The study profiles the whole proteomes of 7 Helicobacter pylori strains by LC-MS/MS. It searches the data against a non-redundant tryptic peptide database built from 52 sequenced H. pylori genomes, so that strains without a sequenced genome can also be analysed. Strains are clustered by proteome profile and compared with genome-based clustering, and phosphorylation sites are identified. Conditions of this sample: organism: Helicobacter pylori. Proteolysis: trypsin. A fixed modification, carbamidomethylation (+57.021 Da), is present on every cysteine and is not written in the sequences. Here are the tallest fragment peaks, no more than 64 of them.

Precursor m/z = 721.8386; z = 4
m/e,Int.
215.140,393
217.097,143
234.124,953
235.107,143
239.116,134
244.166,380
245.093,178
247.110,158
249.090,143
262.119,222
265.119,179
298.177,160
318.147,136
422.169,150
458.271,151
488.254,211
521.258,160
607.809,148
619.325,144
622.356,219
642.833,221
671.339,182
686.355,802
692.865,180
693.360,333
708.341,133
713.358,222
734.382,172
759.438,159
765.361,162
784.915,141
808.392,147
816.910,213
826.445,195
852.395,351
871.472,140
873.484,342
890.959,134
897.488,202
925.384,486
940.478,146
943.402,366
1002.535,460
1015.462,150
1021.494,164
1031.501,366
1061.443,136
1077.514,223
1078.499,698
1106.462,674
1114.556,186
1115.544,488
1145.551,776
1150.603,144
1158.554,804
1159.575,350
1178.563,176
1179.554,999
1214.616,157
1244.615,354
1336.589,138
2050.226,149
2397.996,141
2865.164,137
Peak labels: a2 215.140 | y2 244.166 | int M(ox)VA 318.147 | y4 488.254 | y6-CH4SO 622.356 | y12++ 642.833 | y6 686.355 | y8 871.472 | b8-H2O 925.384 | b8 943.402 | b9 1106.462 | y10 1114.556
ID: EITHTNSCYFTM(ox)VAVENGKPTPM(ox)PK
Confidence in the match: very likely
Molecular formula: C124H194N32O41S3; Monoisotopic mass: 2883.3241 Da; Precursor error: +0.4 ppm; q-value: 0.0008; Taxon: Helicobacter pylori; Neutral mass: 2883.325 Da; Stretches of unproven order: E1-C8, F10-V13, A14-V15, E16-N17, G18-K19, P20-T21, P22-M23, P24-K25